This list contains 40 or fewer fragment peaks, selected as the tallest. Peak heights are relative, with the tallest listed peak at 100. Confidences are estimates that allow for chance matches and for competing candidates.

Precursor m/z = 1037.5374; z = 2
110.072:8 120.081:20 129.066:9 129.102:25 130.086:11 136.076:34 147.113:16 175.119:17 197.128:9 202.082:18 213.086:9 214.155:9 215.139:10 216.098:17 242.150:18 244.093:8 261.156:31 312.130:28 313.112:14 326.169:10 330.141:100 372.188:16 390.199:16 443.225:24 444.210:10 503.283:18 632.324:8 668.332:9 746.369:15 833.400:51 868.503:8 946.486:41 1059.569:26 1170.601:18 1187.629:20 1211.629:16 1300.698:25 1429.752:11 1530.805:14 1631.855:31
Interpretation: NSQITTEIQILSNELENK
Confidence: almost certain
Also possible: none in contention
PTMs: none | Calculated monoisotopic mass: 2073.0590 Da | Precursor mass error: +0.6 ppm | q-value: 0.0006 | Measured neutral mass: 2073.060 Da | Residues the ladder does not order: N1-S2, E7-I8
Marked peaks:
110.072 8 unassigned
120.081 20 unassigned
129.066 9 unassigned
129.102 25 y1-H2O
130.086 11 y1-NH3
136.076 34 unassigned
147.113 16 y1
175.119 17 unassigned
197.128 9 int IT-H2O
202.082 18 b2
213.086 9 unassigned
214.155 9 int QI-CO
215.139 10 int IT
216.098 17 int SQ
242.150 18 int QI
244.093 8 int NE
261.156 31 y2
312.130 28 b3-H2O
313.112 14 b3-NH3
326.169 10 unassigned
330.141 100 b3
372.188 16 y3-H2O
390.199 16 y3
443.225 24 b4
444.210 10 int LSNE
503.283 18 y4
632.324 8 y5
668.332 9 unassigned
746.369 15 y6
833.400 51 y7
868.503 8 unassigned
946.486 41 y8
1059.569 26 y9
1170.601 18 y10-NH3
1187.629 20 y10
1211.629 16 unassigned
1300.698 25 unassigned
1429.752 11 y12
1530.805 14 y13
1631.855 31 y14

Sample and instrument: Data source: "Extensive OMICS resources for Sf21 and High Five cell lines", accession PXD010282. Species listed for the study: Spodoptera frugiperda and Trichoplusia ni. Sample conditions: strain: Sf21; material: cells; extract: tryptic peptides, high pH reversed-phase prefractionated; method: MaxQuant Andromeda peak list, HCD FTMS. The sample was digested using trypsin. These are deconvoluted peaks, so an ion of higher charge, the precursor included, can appear at its 1+ m/z.